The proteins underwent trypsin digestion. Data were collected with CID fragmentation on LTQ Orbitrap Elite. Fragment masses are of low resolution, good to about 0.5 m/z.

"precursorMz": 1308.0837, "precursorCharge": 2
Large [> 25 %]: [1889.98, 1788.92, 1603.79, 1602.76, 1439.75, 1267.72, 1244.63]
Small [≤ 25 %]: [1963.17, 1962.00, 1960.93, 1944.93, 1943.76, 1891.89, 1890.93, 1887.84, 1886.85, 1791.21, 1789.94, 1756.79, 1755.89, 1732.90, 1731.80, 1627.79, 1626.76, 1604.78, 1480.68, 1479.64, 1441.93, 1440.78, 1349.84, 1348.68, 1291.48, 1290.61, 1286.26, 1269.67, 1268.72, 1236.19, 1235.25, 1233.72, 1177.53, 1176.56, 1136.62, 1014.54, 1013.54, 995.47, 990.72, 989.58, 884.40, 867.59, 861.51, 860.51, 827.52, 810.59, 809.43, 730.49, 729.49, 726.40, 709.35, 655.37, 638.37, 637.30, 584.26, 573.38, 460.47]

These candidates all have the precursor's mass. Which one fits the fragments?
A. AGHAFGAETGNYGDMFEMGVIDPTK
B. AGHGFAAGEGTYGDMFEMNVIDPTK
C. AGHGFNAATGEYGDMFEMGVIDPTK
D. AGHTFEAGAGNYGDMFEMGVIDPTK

C: AGHGFNAATGEYGDMFEMGVIDPTK.

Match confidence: firm, 99%
Explained peaks: 460.47 -> y4; 573.38 -> y5; 729.49 -> y7; 860.51 -> y8; 989.58 -> y9; 1136.62 -> y10; 1267.72 -> y11; 1439.75 -> y13; 1602.76 -> y14; 1731.80 -> y15; 1788.92 -> y16; 1889.98 -> y17; 1960.93 -> y18; 584.26 -> b6; 655.37 -> b7; 726.40 -> b8; 827.52 -> b9; 884.40 -> b10; 1013.54 -> b11; 1176.56 -> b12; 1233.72 -> b13; 1348.68 -> b14; 1479.64 -> b15; 1626.76 -> b16; 1755.89 -> b17; 1886.85 -> b18; 1943.76 -> b19; 637.30 -> b7-H2O; 638.37 -> b7-NH3; 709.35 -> b8-NH3; 809.43 -> b9-H2O; 867.59 -> b10-NH3; 995.47 -> b11-H2O; 730.49 -> y7 13C; 861.51 -> y8 13C; 1014.54 -> b11 13C; 1177.53 -> b12 13C; 1268.72 -> y11 13C; 1349.84 -> b14 13C; 1440.78 -> y13 13C; 1480.68 -> b15 13C; 1603.79 -> y14 13C; 1627.79 -> b16 13C; 1732.90 -> y15 13C; 1756.79 -> b17 13C; 1789.94 -> y16 13C; 1887.84 -> b18 13C; 1890.93 -> y17 13C; 1944.93 -> b19 13C; 1962.00 -> y18 13C